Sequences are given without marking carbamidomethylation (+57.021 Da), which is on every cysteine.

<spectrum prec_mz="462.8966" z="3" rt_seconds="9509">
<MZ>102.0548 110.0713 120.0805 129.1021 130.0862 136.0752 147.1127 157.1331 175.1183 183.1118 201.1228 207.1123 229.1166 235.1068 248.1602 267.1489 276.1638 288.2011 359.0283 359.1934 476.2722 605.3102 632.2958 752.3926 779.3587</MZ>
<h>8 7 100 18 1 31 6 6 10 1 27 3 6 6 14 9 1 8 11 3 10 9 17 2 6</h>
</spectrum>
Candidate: DLYATAFEVETK
Confidence: 99%
Elemental formula: C63H95N13O22; Matched intensity: 76%; Backbone bonds with an ion: 6 of 11; Protein match: Ribonucleoside-diphosphate reductase (nrdA, Q88NM8); Organism: Pseudomonas putida; Order taken from the database: D1-L2, Y3-A6, V9-E10
Peak annotations: Imm-F (120.0805), Imm-Y (136.0752), a(2) (201.1228), y(1)-H2O (129.1021), y(2) (248.1602), y(4) (476.2722), y(5) (605.3102), Imm-E (102.0548), y(1) (147.1127), b(2) (229.1166), int. YA (235.1068), y(3)-H2O (359.1934), int. YA-CO (207.1123), y(6) (752.3926), y(1)-NH3 (130.0862)

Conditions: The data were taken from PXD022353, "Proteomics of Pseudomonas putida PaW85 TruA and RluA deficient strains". The specimen is from Pseudomonas putida KT2440. Conditions of this sample: strain: PaW85 (KT2440 isogenic); material: whole cells; genotype: rluA deletion; medium: M9 glucose + casamino acids; time: mid-log phase. Protease used: trypsin. Acquisition instrument: LTQ Orbitrap XL.